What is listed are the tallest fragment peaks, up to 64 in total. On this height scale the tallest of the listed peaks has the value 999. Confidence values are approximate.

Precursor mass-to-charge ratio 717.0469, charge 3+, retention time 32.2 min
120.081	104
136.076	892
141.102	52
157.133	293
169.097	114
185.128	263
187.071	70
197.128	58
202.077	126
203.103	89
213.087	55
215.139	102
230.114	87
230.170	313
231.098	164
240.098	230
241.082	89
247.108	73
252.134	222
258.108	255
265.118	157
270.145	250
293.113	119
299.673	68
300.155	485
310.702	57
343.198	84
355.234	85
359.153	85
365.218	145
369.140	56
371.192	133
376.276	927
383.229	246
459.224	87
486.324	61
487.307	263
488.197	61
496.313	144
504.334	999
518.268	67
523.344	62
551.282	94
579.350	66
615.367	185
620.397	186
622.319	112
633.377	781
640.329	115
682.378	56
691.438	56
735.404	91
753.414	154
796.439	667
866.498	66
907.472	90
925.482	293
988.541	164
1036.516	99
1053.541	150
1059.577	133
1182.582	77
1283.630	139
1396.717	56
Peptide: LADAPATLITEQEYEQK(tmt)
Match probability: 99%
Formula: C92[13C]4H154N21[15N]O33; Error: +1.7 ppm; Explained intensity: 86%; Bonds covered: 13 of 16; Source protein: Uncharacterized protein (EU348_11330, A0A411DTV8); Residues: 59-75; Measured neutral mass: 2148.119 Da
Fragment ions:
- 136.08: imm(Y)
- 141.10: int. AP-CO
- 157.13: a2
- 169.10: int. AP
- 185.13: b2
- 187.07: int. AD
- 197.13: int. TL-H2O
- 203.10: int. TE-CO
- 213.09: int. TE-H2O
- 215.14: int. TL
- 230.11: int. EQ-CO
- 230.17: cleaved tag
- 231.10: int. TE
- 240.10: int. EQ-H2O
- 252.13: int. PAT-H2O
- 258.11: int. EQ
- 265.12: int. EY-CO
- 270.15: int. PAT
- 293.11: int. EY
- 300.16: b3
- 343.20: a4
- 359.15: int. TEQ
- 371.19: b4
- 376.28: y1
- 383.23: int. PATL
- 486.32: y2-H2O
- 487.31: y2-NH3
- 488.20: int. TEQE
- 496.31: int. PATLI
- 504.33: y2
- 518.27: y6-H2O^2
- 615.37: y3-H2O
- 622.32: b7-H2O
- 633.38: y3
- 640.33: b7
- 735.40: b8-H2O
- 753.41: b8
- 796.44: y4
- 866.50: b9
- 907.47: y5-H2O
- 925.48: y5
- 1036.52: y6-NH3
- 1053.54: y6
- 1182.58: y7
- 1283.63: y8
- 1396.72: y9

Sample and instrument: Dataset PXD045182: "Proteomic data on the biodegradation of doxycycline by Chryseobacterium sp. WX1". The sample analysed here came from Chryseobacterium sp. P567. Sample conditions: strain: WX1; material: cells; time: 24 h; medium: doxycycline degradation medium. The digest was prepared with trypsin. Instrument: Orbitrap Exploris 480 (fragmentation by HCD).